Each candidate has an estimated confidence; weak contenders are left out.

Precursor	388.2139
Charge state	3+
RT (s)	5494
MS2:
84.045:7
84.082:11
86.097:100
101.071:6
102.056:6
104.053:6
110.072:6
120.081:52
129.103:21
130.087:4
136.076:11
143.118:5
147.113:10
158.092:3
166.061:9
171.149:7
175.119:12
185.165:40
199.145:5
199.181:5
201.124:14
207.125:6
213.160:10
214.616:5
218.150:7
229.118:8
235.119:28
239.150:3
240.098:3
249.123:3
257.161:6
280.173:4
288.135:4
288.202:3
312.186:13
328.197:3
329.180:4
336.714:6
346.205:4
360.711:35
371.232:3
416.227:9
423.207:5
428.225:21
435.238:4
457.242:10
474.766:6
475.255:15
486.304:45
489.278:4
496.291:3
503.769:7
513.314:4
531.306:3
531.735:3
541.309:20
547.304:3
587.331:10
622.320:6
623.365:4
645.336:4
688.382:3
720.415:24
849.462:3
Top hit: (cam)-VRDLFEQAK
Est. probability: 0.80
Other candidates: VRD(cam)LFEQAK (prob. 0.05)
Localization is not certain.
Precursor neutral mass: 1161.620 Da
Fragment matches (first sequence):
E-H2O immonium: 84.045
K-NH3 immonium: 84.082
L/I immonium: 86.097
Q immonium: 101.071
E immonium: 102.056
F immonium: 120.081
a1: 129.103
y1-NH3: 130.087
y1: 147.113
y2-NH3: 201.124
b3 2+: 214.616
y2: 218.150
DL internal: 229.118
y3-H2O: 328.197
y3-NH3: 329.180
y3: 346.205
b3: 428.225
y4-H2O: 457.242
y4: 475.255
y8 2+: 503.769
a4: 513.314
b4: 541.309
y5: 622.320
b5: 688.382

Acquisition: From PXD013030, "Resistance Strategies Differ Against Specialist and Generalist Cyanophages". Recorded for this sample: organism: Synechococcus; treatment: cyanophage infection. Proteins were proteolysed with trypsin. Run on Q Exactive, fragmented with HCD.